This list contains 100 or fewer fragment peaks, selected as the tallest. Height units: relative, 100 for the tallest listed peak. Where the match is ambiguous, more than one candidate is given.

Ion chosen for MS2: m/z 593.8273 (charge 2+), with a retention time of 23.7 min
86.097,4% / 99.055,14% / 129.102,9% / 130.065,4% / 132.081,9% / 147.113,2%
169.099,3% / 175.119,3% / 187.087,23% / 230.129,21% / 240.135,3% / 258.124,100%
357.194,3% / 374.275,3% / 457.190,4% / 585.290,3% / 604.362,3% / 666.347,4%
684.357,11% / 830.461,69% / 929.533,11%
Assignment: AWVPETEKVK
Confidence in the match: very high
Mods: none | Error: +0.6 ppm | Intensity explained: 78% | Residues the ladder does not order: A1-W2, P4-E5, T6-E7, K8-V9
Fragment annotation: {"y1-H2O": 129.10, "y1": 147.11, "a2": 230.13, "b2": 258.12, "b3": 357.19, "y3": 374.28, "int(PETE)": 457.19, "int(PETEK)": 585.29, "y5": 604.36, "int(PETEKV)": 684.36, "y7": 830.46, "y8": 929.53}

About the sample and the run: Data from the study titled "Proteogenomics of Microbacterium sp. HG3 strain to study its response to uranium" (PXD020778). The biological source of the sample is Microbacterium sp. Sample conditions: strain: HG3. Enzyme: trypsin. MS instrument: Q Exactive HF.